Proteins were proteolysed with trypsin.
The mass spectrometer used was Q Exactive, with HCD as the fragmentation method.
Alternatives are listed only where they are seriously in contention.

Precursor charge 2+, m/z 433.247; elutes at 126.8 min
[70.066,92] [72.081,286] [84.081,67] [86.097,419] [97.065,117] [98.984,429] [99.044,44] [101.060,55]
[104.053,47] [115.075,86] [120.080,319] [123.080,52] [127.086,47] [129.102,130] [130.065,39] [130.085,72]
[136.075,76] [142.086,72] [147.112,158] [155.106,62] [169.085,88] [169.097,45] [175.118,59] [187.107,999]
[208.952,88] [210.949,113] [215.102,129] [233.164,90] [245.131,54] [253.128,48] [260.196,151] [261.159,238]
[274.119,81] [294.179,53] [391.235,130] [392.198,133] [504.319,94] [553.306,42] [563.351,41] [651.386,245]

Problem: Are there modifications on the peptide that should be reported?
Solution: No, there is none to report.

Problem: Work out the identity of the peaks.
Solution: {"y(1)": 147.112, "y(2)": 260.196, "y(3)": 391.235, "y(4)": 504.319, "y(5)": 651.386, "b(2)": 215.102, "y(1)-H2O": 129.102, "y(1)-NH3": 130.085, "a(2)": 187.107, "FL-CO internal": 233.164, "LM internal": 245.131, "FL internal": 261.159, "FLM internal": 392.198, "immonium V": 72.081, "immonium K-NH3": 84.081, "immonium L/I": 86.097, "immonium M": 104.053, "immonium F": 120.080}

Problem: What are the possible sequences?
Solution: DVFLMLK, probability 99%

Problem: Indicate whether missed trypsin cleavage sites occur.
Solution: Zero missed sites.

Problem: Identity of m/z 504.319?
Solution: The identity of the m/z 504.319 peak is y(4): the last 4 residues (LMLK), charge 1+.

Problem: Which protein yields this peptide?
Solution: Kinesin-like protein KIF2A (Kif2a, P28740), residues 344 to 350.